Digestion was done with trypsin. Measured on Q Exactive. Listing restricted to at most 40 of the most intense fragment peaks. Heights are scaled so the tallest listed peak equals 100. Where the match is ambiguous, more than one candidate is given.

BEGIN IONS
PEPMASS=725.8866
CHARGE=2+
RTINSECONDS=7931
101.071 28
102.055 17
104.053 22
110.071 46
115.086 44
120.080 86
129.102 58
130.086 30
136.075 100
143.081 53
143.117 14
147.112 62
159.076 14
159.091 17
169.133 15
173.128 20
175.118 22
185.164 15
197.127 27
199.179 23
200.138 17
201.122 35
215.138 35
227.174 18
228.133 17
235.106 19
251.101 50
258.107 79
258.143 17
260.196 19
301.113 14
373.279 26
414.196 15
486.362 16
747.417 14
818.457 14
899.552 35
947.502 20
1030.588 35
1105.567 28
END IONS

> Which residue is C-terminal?
That is lysine (K).

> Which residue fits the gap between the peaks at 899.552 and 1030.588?
A gap of 131.036 fits methionine (M), residue mass 131.040.

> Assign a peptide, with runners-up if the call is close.
1. AADYMDNALILIK	near certain, 99%

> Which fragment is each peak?
Imm-Y 136.075
b3+ 258.107
y1+ 147.112
y1-H2O+ 129.102
b2+ 143.081
a2+ 115.086
y8+ 899.552
y9+ 1030.588
y1-NH3+ 130.086
y3+ 373.279
int LI-CO 199.179
Imm-M 104.053
y2+ 260.196
int LI 227.174
y4+ 486.362
int DNAL 414.196
int DNA 301.113